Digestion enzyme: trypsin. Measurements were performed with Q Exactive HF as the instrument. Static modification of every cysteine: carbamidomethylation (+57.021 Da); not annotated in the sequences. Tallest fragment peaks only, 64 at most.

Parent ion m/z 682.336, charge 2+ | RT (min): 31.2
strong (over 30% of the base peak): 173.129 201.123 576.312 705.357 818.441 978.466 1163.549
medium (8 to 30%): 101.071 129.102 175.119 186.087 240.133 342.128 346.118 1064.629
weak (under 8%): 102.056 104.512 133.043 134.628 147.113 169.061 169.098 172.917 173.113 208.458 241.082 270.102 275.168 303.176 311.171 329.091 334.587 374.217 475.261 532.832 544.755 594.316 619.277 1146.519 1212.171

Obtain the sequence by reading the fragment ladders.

The precursor at m/z 682.336 with charge 2+ has a neutral mass of 1362.657 Da.

y ions, from the C-terminus, starting at water plus a proton (19.018):
y1 175.119: +156.101 = R
y2 303.176: +128.057 = Q
y3 374.217: +71.041 = A
y4 475.261: +101.044 = T
y5 576.312: +101.051 = T
y6 705.357: +129.045 = E
y7 818.441: +113.084 = L/I
y8 978.466: +160.025 = C(+57.02)
y10 1163.549: +185.083 = maybe A + N, or G + Q; order not shown
Gap from the last y ion to MH+: 200.12 = maybe L/I + S, or T + V; order not shown

From these steps alone: [200.12][185.083]CLETTAQR. Read L as L or I.

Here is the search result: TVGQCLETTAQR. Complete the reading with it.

- TV: calculated 200.116, observed 200.12
- GQ: calculated 185.080, observed 185.083
The whole peptide comes to 1362.656 Da, against 1362.657 measured.

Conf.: 0.99
Labelled peaks:
101.071,imm. Q
102.056,imm. E
133.043,imm. C(cam)
173.129,a2
175.119,y1
186.087,int. GQ
201.123,b2
240.133,b3-H2O
303.176,y2
346.118,int. GQC
374.217,y3
475.261,y4
544.755,y9-H2O^2
576.312,y5
705.357,y6
818.441,y7
978.466,y8
1146.519,y10-NH3
1163.549,y10